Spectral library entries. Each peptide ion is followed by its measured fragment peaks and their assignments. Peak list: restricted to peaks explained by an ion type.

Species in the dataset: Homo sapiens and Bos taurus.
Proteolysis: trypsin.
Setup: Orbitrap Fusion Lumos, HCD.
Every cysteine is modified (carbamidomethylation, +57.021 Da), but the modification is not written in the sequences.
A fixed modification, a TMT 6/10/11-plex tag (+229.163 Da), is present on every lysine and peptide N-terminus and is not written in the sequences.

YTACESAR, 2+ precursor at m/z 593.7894
add_peak(133.043, 0.10) immonium C(cam)
add_peak(158.092, 0.23) y1-NH3
add_peak(175.119, 0.54) y1
add_peak(229.129, 0.08) y2-NH3
add_peak(230.170, 1.00) whole tag
add_peak(246.156, 0.08) y2
add_peak(316.161, 0.12) y3-NH3
add_peak(333.188, 0.35) y3
add_peak(359.102, 0.08) int. CES-H2O
add_peak(365.238, 0.21) a1
add_peak(377.112, 0.05) int. CES
add_peak(393.233, 0.31) b1
add_peak(494.281, 0.28) b2
add_peak(537.322, 0.08) a3
add_peak(565.318, 0.48) b3
add_peak(622.260, 0.10) y5
add_peak(693.297, 0.20) y6
add_peak(697.353, 0.13) a4
add_peak(725.348, 0.37) b4
add_peak(794.345, 0.36) y7
add_peak(826.396, 0.28) a5
add_peak(854.392, 0.39) b5
add_peak(913.428, 0.19) a6
add_peak(923.414, 0.10) b6-H2O
add_peak(941.423, 0.30) b6
Conf.: 99%

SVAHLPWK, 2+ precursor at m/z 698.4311
add_peak(110.071, 0.04) immonium H
add_peak(209.103, 0.03) int. AH
add_peak(230.170, 0.82) whole tag
add_peak(251.150, 0.03) int. HL
add_peak(289.207, 0.06) a1
add_peak(317.202, 0.29) b1
add_peak(322.187, 0.03) int. AHL
add_peak(376.275, 0.50) y1
add_peak(388.275, 0.12) a2
add_peak(398.260, 0.03) b2-H2O
add_peak(416.270, 0.31) b2
add_peak(459.312, 0.08) a3
add_peak(487.307, 0.62) b3
add_peak(562.354, 0.10) y2
add_peak(596.371, 0.32) a4
add_peak(624.366, 0.61) b4
add_peak(659.407, 1.00) y3
add_peak(689.418, 0.29) prec-H2O(2+)
add_peak(709.454, 0.10) a5
add_peak(737.449, 0.30) b5
add_peak(772.490, 0.22) y4
add_peak(909.550, 0.05) y5
add_peak(980.586, 0.06) y6
add_peak(1020.590, 0.06) b7
Conf.: 99%

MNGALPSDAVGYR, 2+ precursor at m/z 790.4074
add_peak(136.075, 0.06) immonium Y
add_peak(158.092, 0.08) y1-NH3
add_peak(175.119, 0.23) y1
add_peak(230.170, 1.00) whole tag
add_peak(282.108, 0.08) int. PSD-H2O
add_peak(300.119, 0.17) int. PSD
add_peak(321.155, 0.09) y2-NH3
add_peak(333.215, 0.15) a1
add_peak(361.210, 0.25) b1
add_peak(371.156, 0.15) int. PSDA
add_peak(378.177, 0.12) y3-NH3
add_peak(395.203, 0.06) y3
add_peak(475.253, 0.12) b2
add_peak(532.274, 0.16) b3
add_peak(565.308, 0.70) y5
add_peak(575.316, 0.21) a4
add_peak(603.311, 0.37) b4
add_peak(688.399, 0.09) a5
add_peak(716.395, 0.45) b5
add_peak(864.419, 0.20) y8
add_peak(1015.504, 0.12) b8
add_peak(1086.542, 0.08) b9
add_peak(1087.543, 0.14) y11-H2O
add_peak(1219.604, 0.08) y12
Conf.: 99%

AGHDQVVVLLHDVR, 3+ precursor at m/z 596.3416
add_peak(110.071, 0.09) immonium H
add_peak(158.092, 0.02) y1-NH3
add_peak(175.119, 0.12) y1
add_peak(199.144, 0.03) int. VV
add_peak(230.170, 0.13) whole tag
add_peak(244.092, 0.09) int. DQ
add_peak(248.147, 0.13) b3(2+)
add_peak(251.150, 0.03) int. LH
add_peak(253.093, 0.10) int. HD
add_peak(257.160, 0.02) y2-NH3
add_peak(263.640, 0.04) y4(2+)
add_peak(274.187, 0.63) y2
add_peak(301.207, 0.04) b1
add_peak(305.661, 0.35) b4(2+)
add_peak(352.161, 0.02) int. HDV
add_peak(358.228, 0.12) b2
add_peak(360.685, 0.04) b5-H2O(2+)
add_peak(361.177, 0.03) b5-NH3(2+)
add_peak(364.234, 0.03) int. LLH
add_peak(366.177, 0.06) int. LHD
add_peak(369.690, 1.00) b5(2+)
add_peak(389.214, 0.06) y3
add_peak(410.218, 0.02) b6-H2O(2+)
add_peak(419.224, 0.37) b6(2+)
add_peak(467.292, 0.06) a3
add_peak(468.758, 0.10) b7(2+)
add_peak(479.260, 0.03) int. LLHD
add_peak(495.287, 0.13) b3
add_peak(509.246, 0.06) y4-NH3
add_peak(518.293, 0.02) b8(2+)
add_peak(518.795, 0.03) b8(2+)+i
add_peak(526.273, 0.13) y4
add_peak(610.314, 0.52) b4
add_peak(639.356, 0.19) y5
add_peak(710.378, 0.04) a5
add_peak(738.372, 0.13) b5
add_peak(752.440, 0.25) y6
add_peak(809.446, 0.05) a6
add_peak(834.482, 0.02) y7-NH3
add_peak(837.441, 0.08) b6
add_peak(851.508, 0.40) y7
add_peak(933.552, 0.02) y8-NH3
add_peak(936.509, 0.04) b7
add_peak(950.577, 0.31) y8
add_peak(1035.570, 0.04) b8
add_peak(1049.645, 0.08) y9
Conf.: 99%